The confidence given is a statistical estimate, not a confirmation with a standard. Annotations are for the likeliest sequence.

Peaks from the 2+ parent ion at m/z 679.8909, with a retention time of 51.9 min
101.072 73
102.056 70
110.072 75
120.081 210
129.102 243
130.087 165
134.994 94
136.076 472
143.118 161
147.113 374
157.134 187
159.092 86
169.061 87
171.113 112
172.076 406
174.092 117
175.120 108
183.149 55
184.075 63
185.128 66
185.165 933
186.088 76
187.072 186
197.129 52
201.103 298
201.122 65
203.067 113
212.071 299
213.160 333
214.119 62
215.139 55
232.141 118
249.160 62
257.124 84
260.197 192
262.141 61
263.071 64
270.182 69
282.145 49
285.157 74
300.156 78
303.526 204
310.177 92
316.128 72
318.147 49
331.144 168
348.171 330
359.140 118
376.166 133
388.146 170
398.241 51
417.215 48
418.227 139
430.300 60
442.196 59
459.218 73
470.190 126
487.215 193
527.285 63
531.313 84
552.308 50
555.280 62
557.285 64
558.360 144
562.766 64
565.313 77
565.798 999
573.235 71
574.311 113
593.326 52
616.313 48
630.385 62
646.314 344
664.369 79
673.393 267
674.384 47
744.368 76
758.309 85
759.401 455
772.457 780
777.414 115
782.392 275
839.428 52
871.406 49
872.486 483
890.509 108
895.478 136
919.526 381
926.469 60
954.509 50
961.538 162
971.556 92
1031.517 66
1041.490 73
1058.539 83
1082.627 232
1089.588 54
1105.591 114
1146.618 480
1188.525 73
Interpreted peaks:
- 129.102: y1-H2O
- 130.087: y1-NH3
- 147.113: y1
- 185.165: a2
- 186.088: int(GGA)
- 213.160: b2
- 214.119: int(VGG)
- 257.124: int(GGAA)
- 262.141: y2
- 270.182: b3
- 285.157: int(VGGA)
- 398.241: b5
- 417.215: int(M[Oxidation]VLG)
- 418.227: y4
- 531.313: y5
- 630.385: y6
- 759.401: y7-H2O
- 777.414: y7
- 872.486: y8-H2O
- 890.509: y8
- 961.538: y9
- 1082.627: y12-CH4SO
- 1089.588: y11
- 1146.618: y12
Proposed peptide: IVGGAAIM[Oxidation]VLGVDK
Probability correct: 0.99
PTMs: oxidation on M8
Precursor mass error: +2.4 ppm
Explained intensity: 31%
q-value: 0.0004
Observed mass: 1357.767 Da
Order not shown by the fragments: I1-V2, G4-A5, G11-V12

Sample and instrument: Organism(s): Cohnella sp. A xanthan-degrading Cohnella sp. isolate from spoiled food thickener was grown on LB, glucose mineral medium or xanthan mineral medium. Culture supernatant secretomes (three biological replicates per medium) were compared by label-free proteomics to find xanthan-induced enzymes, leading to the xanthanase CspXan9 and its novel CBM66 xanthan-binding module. Recorded for this sample: strain: 56 VKM B-36720; genome: JAZDQE000000000; material: culture supernatant (secretome); extract: in-gel tryptic digest. Proteins were digested with trypsin. Instrument = Q Exactive HF; fragmentation = HCD.